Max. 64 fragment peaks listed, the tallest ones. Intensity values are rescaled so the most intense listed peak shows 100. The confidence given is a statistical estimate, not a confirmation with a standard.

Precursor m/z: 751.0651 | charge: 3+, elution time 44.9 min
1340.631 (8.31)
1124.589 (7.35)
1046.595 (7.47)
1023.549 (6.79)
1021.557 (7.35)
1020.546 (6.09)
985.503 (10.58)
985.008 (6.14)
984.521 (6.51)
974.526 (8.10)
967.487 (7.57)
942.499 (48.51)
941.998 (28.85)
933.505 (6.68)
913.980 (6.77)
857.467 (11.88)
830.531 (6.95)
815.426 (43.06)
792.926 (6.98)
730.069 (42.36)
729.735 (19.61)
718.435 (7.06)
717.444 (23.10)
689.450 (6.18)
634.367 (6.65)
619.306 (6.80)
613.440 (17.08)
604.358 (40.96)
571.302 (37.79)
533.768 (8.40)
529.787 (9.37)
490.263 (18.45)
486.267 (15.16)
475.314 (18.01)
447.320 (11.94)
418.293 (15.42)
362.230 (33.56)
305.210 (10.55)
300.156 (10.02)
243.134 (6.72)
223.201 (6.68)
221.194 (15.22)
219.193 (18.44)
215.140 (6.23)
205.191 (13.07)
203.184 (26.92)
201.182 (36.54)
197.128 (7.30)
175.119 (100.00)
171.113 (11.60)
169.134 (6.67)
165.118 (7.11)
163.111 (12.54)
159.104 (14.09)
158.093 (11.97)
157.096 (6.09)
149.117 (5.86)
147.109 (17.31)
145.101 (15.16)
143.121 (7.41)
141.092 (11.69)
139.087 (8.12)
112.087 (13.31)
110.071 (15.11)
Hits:
1. (+304.21)-GIEILTDM(+15.99)SRPVELSDR - near certain
Modifications: an iTRAQ 8-plex tag on the N-terminus and oxidation on M8 | Calculated monoisotopic mass: 2250.1833 Da | Explained intensity: 44% | Backbone bonds with an ion: 12 of 16 | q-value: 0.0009
Interpreted peaks: y1 at 175.119, y4 at 490.263, y5 at 619.306, y7 at 815.426, y8²⁺ at 486.267, y9²⁺ at 529.787, b1 at 362.230, b2 at 475.314, b3 at 604.358, b4 at 717.444, b5 at 830.531, b7 at 1046.595, y1-NH3 at 158.093, a2 at 447.320, a4 at 689.450, prec-CH4SO³⁺ at 729.735, immonium R-NH3 at 112.087, tag ion at 305.210, prec-CH4SO³⁺ 13C at 730.069

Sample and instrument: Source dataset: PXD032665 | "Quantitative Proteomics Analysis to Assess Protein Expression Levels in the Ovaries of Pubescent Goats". The sample material stems from Capra hircus. Sample details: strain: Anhui white goat; material: ovary; itraq mix: prepubertal and pubertal ovaries. The protein sample was treated with trypsin for digestion. The mass spectrometer used for acquisition was Q Exactive HF.